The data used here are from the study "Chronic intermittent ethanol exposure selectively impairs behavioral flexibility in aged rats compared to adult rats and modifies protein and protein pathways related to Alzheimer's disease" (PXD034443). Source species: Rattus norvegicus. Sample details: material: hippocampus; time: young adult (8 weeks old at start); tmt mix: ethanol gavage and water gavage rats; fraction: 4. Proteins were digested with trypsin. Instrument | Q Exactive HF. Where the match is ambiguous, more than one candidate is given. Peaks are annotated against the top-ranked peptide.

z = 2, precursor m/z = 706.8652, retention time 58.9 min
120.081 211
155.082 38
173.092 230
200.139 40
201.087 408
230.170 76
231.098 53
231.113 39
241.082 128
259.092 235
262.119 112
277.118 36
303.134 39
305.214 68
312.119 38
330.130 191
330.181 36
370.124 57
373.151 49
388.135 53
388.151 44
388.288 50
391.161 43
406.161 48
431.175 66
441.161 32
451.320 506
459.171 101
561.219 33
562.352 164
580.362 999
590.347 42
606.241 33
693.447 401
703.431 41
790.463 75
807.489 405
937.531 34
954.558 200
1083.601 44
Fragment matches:
  120.081 immonium F
  173.092 a(2)+
  201.087 b(2)+
  231.098 int(EE-CO)
  241.082 int(EE-H2O)
  259.092 int(EE)
  262.119 int(FN)
  277.118 int(EF)
  305.214 cleaved tag
  312.119 b(3)-H2O+
  330.130 b(3)+
  370.124 int(EEE-H2O)
  373.151 int(EFN-H2O)
  388.135 int(EEE)
  388.151 int(EEF-H2O)
  391.161 int(EFN)
  406.161 int(EEF)
  431.175 a(4)+
  441.161 b(4)-H2O+
  451.320 y(1)+
  459.171 b(4)+
  562.352 y(2)-H2O+
  580.362 y(2)+
  606.241 b(5)+
  693.447 y(3)+
  790.463 y(4)-NH3+
  807.489 y(4)+
  937.531 y(5)-NH3+
  954.558 y(5)+
  1083.601 y(6)+
Best hit: AEEEFNIEK[+304.2071] 99%
Calculated monoisotopic mass: 1411.7156 Da
Error: +0.2 ppm
Bonds covered: 7 of 8
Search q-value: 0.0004
Stretches of unproven order: A1-E2